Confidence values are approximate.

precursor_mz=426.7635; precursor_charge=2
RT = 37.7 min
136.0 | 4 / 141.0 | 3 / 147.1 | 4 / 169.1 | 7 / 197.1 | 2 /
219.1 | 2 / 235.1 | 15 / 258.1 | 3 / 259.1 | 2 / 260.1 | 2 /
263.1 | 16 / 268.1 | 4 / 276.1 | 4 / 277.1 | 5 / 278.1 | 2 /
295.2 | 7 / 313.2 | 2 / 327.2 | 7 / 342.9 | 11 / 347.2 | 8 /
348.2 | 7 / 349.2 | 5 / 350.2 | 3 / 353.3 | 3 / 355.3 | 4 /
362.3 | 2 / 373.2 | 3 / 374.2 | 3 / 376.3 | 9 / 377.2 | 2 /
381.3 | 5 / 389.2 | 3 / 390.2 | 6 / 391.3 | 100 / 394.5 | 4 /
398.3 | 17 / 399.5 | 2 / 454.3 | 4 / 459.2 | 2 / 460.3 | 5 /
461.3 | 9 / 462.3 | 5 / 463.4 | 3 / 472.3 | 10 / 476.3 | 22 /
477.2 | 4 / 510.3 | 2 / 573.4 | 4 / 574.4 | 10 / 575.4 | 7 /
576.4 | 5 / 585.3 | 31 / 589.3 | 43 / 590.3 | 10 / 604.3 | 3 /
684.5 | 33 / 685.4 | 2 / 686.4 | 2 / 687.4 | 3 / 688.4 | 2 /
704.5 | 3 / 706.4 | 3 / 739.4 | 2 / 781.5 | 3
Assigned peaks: 147.1 y1+ | 472.3 y4+ | 585.3 y5+ | 684.5 y6+ | 342.9 y6++ | 781.5 y7+ | 391.3 y7++ | 169.1 b2+ | 268.1 b3+ | 381.3 b4+ | 510.3 b5+ | 706.4 b7+ | 454.3 y4-H2O+ | 589.3 b6-H2O+ | 141.0 a2+ | 353.3 a4+ | 590.3 b6-H2O+ isotope | 685.4 y6+ isotope
Proposed peptide: APVIEPVK (secure, 99%)
Modifications: none
Calculated monoisotopic mass: 851.5117 Da
Precursor error: +0.9 ppm
Cleavages seen: 6 of 7
Protein: P110 membrane protein (p110, Q600G1)
Protein positions: 325-332
Species: Mesomycoplasma hyopneumoniae
Neutral mass: 851.512 Da

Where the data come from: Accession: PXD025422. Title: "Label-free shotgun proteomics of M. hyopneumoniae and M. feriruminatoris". Species in the dataset: Mesomycoplasma hyopneumoniae 232 and Mycoplasma feriruminatoris. Experimental condition: strain: 232; material: cells; medium: Hayflick medium without glucose with 0.5% sodium pyruvate; time: 48 h growth. Digestion enzyme: trypsin. Instrument: LTQ Orbitrap Velos; fragmentation: CID. Fragments were measured at unit resolution, so match them within 0.5 m/z.